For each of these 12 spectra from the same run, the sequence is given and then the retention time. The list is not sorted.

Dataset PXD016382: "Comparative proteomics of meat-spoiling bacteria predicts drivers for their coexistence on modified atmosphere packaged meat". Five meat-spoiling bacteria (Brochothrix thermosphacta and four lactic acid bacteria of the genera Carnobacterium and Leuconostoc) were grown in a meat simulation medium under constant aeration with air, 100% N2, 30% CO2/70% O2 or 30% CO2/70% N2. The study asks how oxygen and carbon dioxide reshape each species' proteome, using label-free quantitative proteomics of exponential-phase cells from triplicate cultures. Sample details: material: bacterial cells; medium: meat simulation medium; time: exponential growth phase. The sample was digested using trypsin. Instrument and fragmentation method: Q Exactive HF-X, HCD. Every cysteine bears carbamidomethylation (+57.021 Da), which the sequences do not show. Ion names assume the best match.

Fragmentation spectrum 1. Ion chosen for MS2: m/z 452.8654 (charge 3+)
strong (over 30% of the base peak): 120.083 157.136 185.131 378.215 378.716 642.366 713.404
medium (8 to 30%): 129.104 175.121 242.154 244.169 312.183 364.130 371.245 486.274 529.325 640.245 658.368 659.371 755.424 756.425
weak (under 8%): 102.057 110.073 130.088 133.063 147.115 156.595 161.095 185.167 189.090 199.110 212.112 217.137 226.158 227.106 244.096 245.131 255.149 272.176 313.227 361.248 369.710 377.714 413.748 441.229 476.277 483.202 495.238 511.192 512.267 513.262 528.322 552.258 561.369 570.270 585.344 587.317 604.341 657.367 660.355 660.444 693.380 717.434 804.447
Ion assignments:
175.121: y(1)
312.183: y(2)
156.595: y(2)^2
441.229: y(3)
570.270: y(4)
364.130: b(3)
640.245: b(5)
212.112: y(3)-H2O^2
552.258: y(4)-H2O
102.057: imm. E
110.073: imm. H
120.083: imm. F
Candidates:
- [-17.0265]-QDHFEFEEHR [near certain, 98%]
RT: 37.7 min

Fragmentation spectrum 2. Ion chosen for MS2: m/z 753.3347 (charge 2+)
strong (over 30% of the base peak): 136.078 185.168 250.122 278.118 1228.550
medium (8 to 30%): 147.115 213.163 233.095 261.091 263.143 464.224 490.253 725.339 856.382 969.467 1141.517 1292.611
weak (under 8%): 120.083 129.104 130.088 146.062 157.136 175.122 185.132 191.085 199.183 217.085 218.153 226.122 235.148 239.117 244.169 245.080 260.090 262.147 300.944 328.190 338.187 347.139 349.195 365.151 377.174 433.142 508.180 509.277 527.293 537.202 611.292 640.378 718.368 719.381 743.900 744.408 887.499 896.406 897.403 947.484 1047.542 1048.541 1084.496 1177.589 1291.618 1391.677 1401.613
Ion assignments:
147.115: y(1)
218.153: y(2)
349.195: y(3)
464.224: y(4)
611.292: y(5)
725.339: y(6)
856.382: y(7)
969.467: y(8)
1084.496: y(9)
1141.517: y(10)
1228.550: y(11)
278.118: b(2)
365.151: b(3)
537.202: b(5)
129.104: y(1)-H2O
130.088: y(1)-NH3
261.091: b(2)-NH3
347.139: b(3)-H2O
250.122: a(2)
260.090: internal SGD
120.083: imm. F
136.078: imm. Y
Candidates:
- NYSGDIMNFDMAK [near certain, 99%]
Apparently also in the isolation window: IVDETDIDILDDK [z=2] - b(2) 213.163, b(3) 328.190, y(3) 377.174, y(6) 718.368, y(9) 1047.542
RT: 51.7 min

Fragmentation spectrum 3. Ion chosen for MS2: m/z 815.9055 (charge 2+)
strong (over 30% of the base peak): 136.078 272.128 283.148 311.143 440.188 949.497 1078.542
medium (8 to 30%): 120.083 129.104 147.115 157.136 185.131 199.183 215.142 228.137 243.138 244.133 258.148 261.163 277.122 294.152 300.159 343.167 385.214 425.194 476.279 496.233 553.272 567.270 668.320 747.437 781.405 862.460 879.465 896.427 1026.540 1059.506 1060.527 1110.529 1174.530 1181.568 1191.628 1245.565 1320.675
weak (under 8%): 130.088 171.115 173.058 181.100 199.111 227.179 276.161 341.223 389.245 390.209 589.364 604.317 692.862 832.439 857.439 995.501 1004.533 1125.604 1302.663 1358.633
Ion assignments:
147.115: y(1)
276.161: y(2)
389.245: y(3)
476.279: y(4)
589.364: y(5)
747.437: y(7)
862.460: y(8)
949.497: y(9)
1078.542: y(10)
1191.628: y(11)
1320.675: y(12)
311.143: b(2)
440.188: b(3)
553.272: b(4)
129.104: y(1)-H2O
130.088: y(1)-NH3
258.148: y(2)-H2O
1060.527: y(10)-H2O
1302.663: y(12)-H2O
283.148: a(2)
215.142: internal TL
243.138: internal EL
277.122: internal FE
390.209: internal FEL
120.083: imm. F
136.078: imm. Y
Candidates:
- YFELESDGTLSLEK [near certain, 99%]
Apparently also in the isolation window: DGVIADYDITAAMM[+15.9949]K [z=2] - b(2) 173.058, b(3) 272.128, y(2) 294.152, b(4) 385.214, y(3) 425.194, y(4) 496.233, y(5) 567.270, y(6) 668.320, y(7) 781.405, y(9) 1059.506, y(10) 1174.530, y(11) 1245.565
RT: 53.4 min

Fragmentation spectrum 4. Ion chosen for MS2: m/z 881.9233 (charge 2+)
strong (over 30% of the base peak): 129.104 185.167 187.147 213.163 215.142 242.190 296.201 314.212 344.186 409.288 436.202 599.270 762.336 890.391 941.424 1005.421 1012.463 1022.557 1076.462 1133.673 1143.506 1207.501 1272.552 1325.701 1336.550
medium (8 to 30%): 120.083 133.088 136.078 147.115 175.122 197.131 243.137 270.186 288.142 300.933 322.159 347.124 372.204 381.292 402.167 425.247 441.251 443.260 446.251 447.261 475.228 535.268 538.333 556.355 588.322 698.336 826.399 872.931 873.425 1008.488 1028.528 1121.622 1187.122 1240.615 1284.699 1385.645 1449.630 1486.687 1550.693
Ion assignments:
175.122: y(1)
322.159: y(2)
436.202: y(3)
599.270: y(4)
762.336: y(5)
890.391: y(6)
1005.421: y(7)
1076.462: y(8)
1207.501: y(9)
1336.550: y(10)
1449.630: y(11)
1550.693: y(12)
213.163: b(2)
314.212: b(3)
372.204: y(3)-CH4SO
535.268: y(4)-CH4SO
698.336: y(5)-CH4SO
826.399: y(6)-CH4SO
941.424: y(7)-CH4SO
1012.463: y(8)-CH4SO
1143.506: y(9)-CH4SO
1272.552: y(10)-CH4SO
1486.687: y(12)-CH4SO
296.201: b(3)-H2O
409.288: b(4)-H2O
538.333: b(5)-H2O
185.167: a(2)
187.147: internal IT-CO
197.131: internal IT-H2O
215.142: internal IT
243.137: internal IE
344.186: internal TIE
475.228: internal TIEM
136.078: imm. Y
Candidates:
- VITIEMADQYYNM[+15.9949]R [near certain, 99%]
RT: 50.9 min

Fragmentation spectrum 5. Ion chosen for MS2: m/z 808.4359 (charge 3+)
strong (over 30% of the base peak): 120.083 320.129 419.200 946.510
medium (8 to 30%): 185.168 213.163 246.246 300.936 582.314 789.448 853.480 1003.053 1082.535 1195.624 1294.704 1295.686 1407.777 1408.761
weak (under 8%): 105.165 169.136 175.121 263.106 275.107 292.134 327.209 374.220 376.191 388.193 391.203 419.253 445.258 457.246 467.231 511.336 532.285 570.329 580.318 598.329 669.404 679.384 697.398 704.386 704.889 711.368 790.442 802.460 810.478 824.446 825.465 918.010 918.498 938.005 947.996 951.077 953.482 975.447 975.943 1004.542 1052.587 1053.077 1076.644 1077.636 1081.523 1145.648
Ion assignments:
175.121: y(1)
374.220: y(3)
445.258: y(4)
582.314: y(5)
711.368: y(6)
824.446: y(7)
1082.535: y(9)
1195.624: y(10)
1294.704: y(11)
1407.777: y(12)
704.386: y(12)^2
789.448: y(14)^2
853.480: y(16)^2
946.510: y(18)^2
1003.053: y(19)^2
1052.587: y(20)^2
320.129: b(3)
419.200: b(4)
532.285: b(5)
938.005: y(18)-NH3^2
292.134: a(3)
391.203: a(4)
185.168: internal VI-CO
213.163: internal VI
120.083: imm. F
704.889: y(12)^2 isotope
Candidates:
- DGFVIGEGAGILVIEELEHAQAR [near certain, 99%]
RT: 67.7 min

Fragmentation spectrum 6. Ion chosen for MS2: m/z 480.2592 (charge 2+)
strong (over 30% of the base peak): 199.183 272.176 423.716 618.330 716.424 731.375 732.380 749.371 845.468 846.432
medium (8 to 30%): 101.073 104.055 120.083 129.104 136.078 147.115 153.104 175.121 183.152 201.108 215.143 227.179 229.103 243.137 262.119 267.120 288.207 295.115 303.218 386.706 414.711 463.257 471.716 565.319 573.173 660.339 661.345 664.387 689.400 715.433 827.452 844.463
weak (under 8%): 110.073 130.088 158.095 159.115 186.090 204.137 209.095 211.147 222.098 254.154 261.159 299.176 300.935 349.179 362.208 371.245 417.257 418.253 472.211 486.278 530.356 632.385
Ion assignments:
175.121: y(1)
288.207: y(2)
618.330: y(5)
749.371: y(6)
846.432: y(7)
423.716: y(7)^2
211.147: b(2)
158.095: y(1)-NH3
414.711: y(7)-H2O^2
183.152: a(2)
104.055: imm. M
Candidates:
- IPMSENIR [near certain, 99%]
RT: 35.3 min

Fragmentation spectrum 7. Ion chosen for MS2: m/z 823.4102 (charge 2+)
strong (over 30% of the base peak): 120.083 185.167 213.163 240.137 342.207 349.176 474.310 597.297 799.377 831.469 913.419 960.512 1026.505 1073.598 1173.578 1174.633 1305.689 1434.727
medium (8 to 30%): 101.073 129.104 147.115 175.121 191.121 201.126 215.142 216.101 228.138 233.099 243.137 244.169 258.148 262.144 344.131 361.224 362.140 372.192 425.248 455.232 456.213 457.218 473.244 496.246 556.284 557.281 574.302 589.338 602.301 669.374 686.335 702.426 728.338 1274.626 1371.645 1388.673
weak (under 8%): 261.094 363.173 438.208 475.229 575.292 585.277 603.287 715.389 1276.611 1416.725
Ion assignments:
147.115: y(1)
262.144: y(2)
349.176: y(3)
496.246: y(4)
597.297: y(5)
728.338: y(6)
799.377: y(7)
913.419: y(8)
457.218: y(8)^2
1026.505: y(9)
1173.578: y(10)
1274.626: y(11)
1388.673: y(12)
258.148: b(3)
372.192: b(4)
473.244: b(5)
129.104: y(1)-H2O
1371.645: y(12)-NH3
240.137: b(3)-H2O
455.232: b(5)-H2O
456.213: b(5)-NH3
602.301: b(6)-H2O
603.287: b(6)-NH3
715.389: b(7)-H2O
363.173: internal NTF
120.083: imm. F
Candidates:
- GSLNTFLNAMTFSDK [near certain, 99%]
Apparently also in the isolation window: VLEMTIEELDLSVR [z=2] - y(1) 175.121, b(2) 213.163, b(3) 342.207, y(3) 361.224, y(4) 474.310, b(5) 574.302, y(5) 589.338, y(6) 702.426, y(7) 831.469, y(8) 960.512, y(9) 1073.598, y(11) 1305.689, y(12) 1434.727
RT: 60.4 min

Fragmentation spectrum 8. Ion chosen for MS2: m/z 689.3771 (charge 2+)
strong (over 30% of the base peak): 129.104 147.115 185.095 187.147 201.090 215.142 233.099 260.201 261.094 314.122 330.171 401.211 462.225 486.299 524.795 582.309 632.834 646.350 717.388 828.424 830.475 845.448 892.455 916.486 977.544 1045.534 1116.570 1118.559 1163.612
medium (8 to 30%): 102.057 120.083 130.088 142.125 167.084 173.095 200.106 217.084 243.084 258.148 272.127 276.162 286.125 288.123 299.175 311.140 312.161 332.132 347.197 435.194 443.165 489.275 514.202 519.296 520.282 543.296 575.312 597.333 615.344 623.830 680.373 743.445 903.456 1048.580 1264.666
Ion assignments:
147.115: y(1)
260.201: y(2)
486.299: y(4)
615.344: y(5)
743.445: y(6)
830.475: y(7)
977.544: y(8)
489.275: y(8)^2
1048.580: y(9)
524.795: y(9)^2
1163.612: y(10)
582.309: y(10)^2
1264.666: y(11)
632.834: y(11)^2
215.142: b(2)
330.171: b(3)
401.211: b(4)
892.455: b(8)
1118.559: b(10)
129.104: y(1)-H2O
130.088: y(1)-NH3
597.333: y(5)-H2O
623.830: y(11)-H2O^2
312.161: b(3)-H2O
187.147: a(2)
680.373: precursor-H2O^2
217.084: internal TD
258.148: internal KE
288.123: internal TDA
435.194: internal TDAF
102.057: imm. E
120.083: imm. F
Candidates:
- ITDAFSKEPELK [near certain, 99%]
Apparently also in the isolation window: EMAEAQAALDAEK [z=2] - b(2) 261.094, y(2) 276.162, b(3) 332.132, y(3) 347.197, y(4) 462.225, y(5) 575.312, y(6) 646.350, y(7) 717.388, y(8) 845.448, y(9) 916.486, y(10) 1045.534, y(11) 1116.570
RT: 38.5 min

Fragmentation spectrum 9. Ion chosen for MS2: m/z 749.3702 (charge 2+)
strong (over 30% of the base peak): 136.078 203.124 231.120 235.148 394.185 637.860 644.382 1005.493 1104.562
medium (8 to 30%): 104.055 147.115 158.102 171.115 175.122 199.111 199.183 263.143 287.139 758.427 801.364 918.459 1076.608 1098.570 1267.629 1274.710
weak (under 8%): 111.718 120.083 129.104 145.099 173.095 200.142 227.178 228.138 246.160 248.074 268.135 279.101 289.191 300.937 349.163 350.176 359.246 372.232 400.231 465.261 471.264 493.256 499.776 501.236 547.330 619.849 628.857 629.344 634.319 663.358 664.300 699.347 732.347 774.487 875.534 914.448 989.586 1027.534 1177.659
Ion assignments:
175.122: y(1)
246.160: y(2)
359.246: y(3)
547.330: y(5)
644.382: y(6)
758.427: y(7)
918.459: y(8)
1005.493: y(9)
1104.562: y(10)
1267.629: y(11)
634.319: y(11)^2
231.120: b(2)
394.185: b(3)
493.256: b(4)
203.124: a(2)
465.261: a(4)
235.148: internal VY-CO
248.074: internal SC
263.143: internal VY
350.176: internal YVS
104.055: imm. M
136.078: imm. Y
Candidates:
- MVYVSCNPSTLAR [very likely, 90%]
RT: 42.8 min

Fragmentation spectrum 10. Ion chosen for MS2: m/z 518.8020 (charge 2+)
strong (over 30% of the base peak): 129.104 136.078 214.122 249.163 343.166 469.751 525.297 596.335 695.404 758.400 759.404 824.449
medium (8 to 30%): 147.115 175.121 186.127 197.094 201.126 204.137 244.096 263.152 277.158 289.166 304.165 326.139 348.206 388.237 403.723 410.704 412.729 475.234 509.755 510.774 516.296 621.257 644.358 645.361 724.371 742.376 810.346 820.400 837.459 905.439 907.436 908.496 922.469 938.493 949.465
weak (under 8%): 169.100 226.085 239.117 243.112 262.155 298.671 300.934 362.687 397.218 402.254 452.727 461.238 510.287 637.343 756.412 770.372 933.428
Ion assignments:
175.121: y(1)
304.165: y(2)
637.343: y(5)
724.371: y(6)
362.687: y(6)^2
837.459: y(7)
908.496: y(8)
510.287: precursor-NH3^2
136.078: imm. Y
Candidates:
- KAISYVAER [near certain, 99%]
RT: 28.4 min

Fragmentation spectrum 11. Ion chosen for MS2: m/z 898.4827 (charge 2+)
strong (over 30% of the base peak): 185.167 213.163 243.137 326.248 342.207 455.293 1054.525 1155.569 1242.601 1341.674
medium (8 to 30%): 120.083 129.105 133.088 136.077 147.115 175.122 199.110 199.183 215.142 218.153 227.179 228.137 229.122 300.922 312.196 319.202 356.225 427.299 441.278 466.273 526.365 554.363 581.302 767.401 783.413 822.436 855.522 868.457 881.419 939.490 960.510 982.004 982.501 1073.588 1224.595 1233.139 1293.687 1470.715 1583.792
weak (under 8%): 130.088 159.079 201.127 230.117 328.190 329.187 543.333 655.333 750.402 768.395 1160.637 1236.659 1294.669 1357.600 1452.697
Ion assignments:
147.115: y(1)
218.153: y(2)
319.202: y(3)
466.273: y(4)
581.302: y(5)
767.401: y(7)
868.457: y(8)
939.490: y(9)
1054.525: y(10)
1155.569: y(11)
1242.601: y(12)
1341.674: y(13)
1470.715: y(14)
1583.792: y(15)
213.163: b(2)
326.248: b(3)
455.293: b(4)
554.363: b(5)
129.105: y(1)-H2O
130.088: y(1)-NH3
201.127: y(2)-NH3
1224.595: y(12)-H2O
1452.697: y(14)-H2O
185.167: a(2)
427.299: a(4)
526.365: a(5)
199.183: internal LL-CO
215.142: internal LE-CO
227.179: internal LL
229.122: internal EV
243.137: internal LE
342.207: internal LEV
356.225: internal LLE
120.083: imm. F
Candidates:
- VLLEVSTDATSVDFTAK [near certain, 99%]
RT: 53.5 min

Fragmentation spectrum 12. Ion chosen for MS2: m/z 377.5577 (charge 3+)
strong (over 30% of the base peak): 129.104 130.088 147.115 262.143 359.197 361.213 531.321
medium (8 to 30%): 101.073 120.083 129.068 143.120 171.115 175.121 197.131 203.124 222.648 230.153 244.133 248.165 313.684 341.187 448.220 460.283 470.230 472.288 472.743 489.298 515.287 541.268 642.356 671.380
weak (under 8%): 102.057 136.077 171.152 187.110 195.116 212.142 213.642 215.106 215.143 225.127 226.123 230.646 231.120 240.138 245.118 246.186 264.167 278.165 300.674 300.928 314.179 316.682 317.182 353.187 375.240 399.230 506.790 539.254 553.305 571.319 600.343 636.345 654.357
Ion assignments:
147.115: y(1)
262.143: y(2)
361.213: y(3)
460.283: y(4)
230.646: y(4)^2
531.321: y(5)
230.153: b(2)
359.197: b(3)
600.343: b(5)
300.674: b(5)^2
671.380: b(6)
129.104: y(1)-H2O
130.088: y(1)-NH3
244.133: y(2)-H2O
245.118: y(2)-NH3
642.356: y(6)-NH3
506.790: y(9)-NH3^2
212.142: b(2)-H2O
341.187: b(3)-H2O
654.357: b(6)-NH3
143.120: internal AV-CO
171.115: internal AV
187.110: internal VD-CO
215.106: internal VD
101.073: imm. Q
102.057: imm. E
Candidates:
- TKELQAVVDK [near certain, 99%]
RT: 30.4 min